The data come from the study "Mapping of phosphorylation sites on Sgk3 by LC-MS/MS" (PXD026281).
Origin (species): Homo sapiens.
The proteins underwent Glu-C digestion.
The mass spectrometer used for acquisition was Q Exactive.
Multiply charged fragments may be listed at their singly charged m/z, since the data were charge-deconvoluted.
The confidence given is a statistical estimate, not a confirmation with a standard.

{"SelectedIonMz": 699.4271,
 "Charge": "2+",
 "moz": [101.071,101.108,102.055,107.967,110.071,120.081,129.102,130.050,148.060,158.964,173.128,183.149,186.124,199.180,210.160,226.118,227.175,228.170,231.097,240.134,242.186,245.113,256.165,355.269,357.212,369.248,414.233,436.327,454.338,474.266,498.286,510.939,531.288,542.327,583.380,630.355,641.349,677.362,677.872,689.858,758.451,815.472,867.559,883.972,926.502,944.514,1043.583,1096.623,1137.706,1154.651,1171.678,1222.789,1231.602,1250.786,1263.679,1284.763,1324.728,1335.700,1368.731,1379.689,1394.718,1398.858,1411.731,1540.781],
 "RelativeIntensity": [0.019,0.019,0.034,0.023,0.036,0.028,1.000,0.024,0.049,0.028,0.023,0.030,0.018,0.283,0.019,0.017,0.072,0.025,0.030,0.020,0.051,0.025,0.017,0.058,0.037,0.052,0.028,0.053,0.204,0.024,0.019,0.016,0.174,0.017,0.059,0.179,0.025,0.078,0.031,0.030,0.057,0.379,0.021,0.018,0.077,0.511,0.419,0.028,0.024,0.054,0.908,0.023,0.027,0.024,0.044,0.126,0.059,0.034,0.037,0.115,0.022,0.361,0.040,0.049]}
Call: LIKVEGKVGGRLE, 0.99
Modifications: none
Explained intensity: 62%
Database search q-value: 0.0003
Taxon: Homo sapiens
Neutral mass: 1396.840 Da
Ion assignments:
101.108,Imm-K
102.055,Imm-E
130.050,y1-H2O+
148.060,y1+
186.124,int. GK
199.180,a2+
227.175,b2+
228.170,int. KV
242.186,int. IK
355.269,b3+
357.212,int. KVE
414.233,int. KVEG
436.327,b4-H2O+
454.338,b4+
474.266,y4+
531.288,y5+
583.380,b5+
630.355,y6+
758.451,y7+
815.472,y8+
867.559,b8+
926.502,y9-H2O+
944.514,y9+
1043.583,y10+
1137.706,b11+
1154.651,y11-NH3+
1171.678,y11+
1250.786,b12+
1284.763,y12+